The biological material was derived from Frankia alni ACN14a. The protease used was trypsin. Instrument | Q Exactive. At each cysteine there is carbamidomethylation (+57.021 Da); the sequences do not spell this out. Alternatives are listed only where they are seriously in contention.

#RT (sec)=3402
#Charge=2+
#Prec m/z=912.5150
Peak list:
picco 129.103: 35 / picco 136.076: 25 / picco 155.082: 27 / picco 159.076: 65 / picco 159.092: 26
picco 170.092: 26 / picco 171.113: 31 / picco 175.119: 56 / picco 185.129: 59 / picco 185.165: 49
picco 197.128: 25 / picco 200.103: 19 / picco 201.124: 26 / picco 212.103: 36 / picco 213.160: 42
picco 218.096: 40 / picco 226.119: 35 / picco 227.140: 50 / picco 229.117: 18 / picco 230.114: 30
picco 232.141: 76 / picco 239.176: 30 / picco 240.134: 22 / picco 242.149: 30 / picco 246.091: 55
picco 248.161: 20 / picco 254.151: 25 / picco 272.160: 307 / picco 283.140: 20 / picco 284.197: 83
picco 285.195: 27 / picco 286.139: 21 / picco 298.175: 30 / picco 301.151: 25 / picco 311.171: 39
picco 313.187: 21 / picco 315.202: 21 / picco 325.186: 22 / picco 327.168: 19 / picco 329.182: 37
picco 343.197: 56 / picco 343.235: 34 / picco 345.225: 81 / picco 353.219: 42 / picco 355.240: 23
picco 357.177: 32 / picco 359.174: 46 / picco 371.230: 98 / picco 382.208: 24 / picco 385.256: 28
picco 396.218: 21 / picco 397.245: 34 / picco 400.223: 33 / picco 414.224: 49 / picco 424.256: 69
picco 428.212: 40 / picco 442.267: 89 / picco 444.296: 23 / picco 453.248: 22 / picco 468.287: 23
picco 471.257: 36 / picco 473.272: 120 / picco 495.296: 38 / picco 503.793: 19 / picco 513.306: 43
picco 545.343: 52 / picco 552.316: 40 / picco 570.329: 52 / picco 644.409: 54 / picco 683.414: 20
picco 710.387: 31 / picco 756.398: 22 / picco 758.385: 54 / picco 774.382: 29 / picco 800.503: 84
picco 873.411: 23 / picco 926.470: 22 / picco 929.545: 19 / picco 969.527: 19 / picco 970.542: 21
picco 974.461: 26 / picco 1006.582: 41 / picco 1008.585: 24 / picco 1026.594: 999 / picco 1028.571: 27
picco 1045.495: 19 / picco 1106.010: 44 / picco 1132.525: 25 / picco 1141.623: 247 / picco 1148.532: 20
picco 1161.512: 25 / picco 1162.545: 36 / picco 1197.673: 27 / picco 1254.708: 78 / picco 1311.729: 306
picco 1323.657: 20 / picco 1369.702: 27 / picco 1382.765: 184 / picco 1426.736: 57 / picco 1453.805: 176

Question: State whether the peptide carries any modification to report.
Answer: No reportable modification.

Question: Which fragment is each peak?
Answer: y1 +R = 175.119 | y2 +G = 232.141 | y3 +I = 345.225 | y4 +V = 444.296 | y5 +T = 545.343 | y6 +V = 644.409 | y8 +GV = 800.503 | y9 +E = 929.545 | y10 +P = 1026.594 | y11 +D = 1141.623 | y12 +L = 1254.708 | y13 +G = 1311.729 | y14 +A = 1382.765 | y15 +A = 1453.805 | b2 +SA = 159.076 | b3 +L = 272.160 | b4 +V = 371.230 | b5 +A = 442.267 | b6 +A = 513.306 | b7 +G = 570.329 | b8 +L = 683.414 | y10-H2O = 1008.585 | b3-H2O = 254.151 | b4-H2O = 353.219 | b5-H2O = 424.256 | b6-H2O = 495.296 | b7-H2O = 552.316 | a4 = 343.235 | VA internal = 171.113 | AL internal = 185.129 | LV-CO internal = 185.165 | AAG internal = 200.103 | VT internal = 201.124 | LV internal = 213.160 | LD internal = 229.117 | VAA internal = 242.149 | ALV internal = 284.197 | GLD internal = 286.139 | AAGL internal = 313.187 | AGLD internal = 357.177

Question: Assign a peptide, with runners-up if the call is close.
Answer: SALVAAGLDPEGVVTVIGR
Conf.: high, 99%
Another precursor seems to contribute: NMITGAAQMDGAILVVSATDGPM[Oxidation]PQTK, charge 3, m/z 911.79; its peaks: b2 = 246.091 | y2 = 248.161 | b3 = 359.174 | y4 = 473.272 | y7 = 774.382 | y11 = 1148.532 | b12 = 1161.512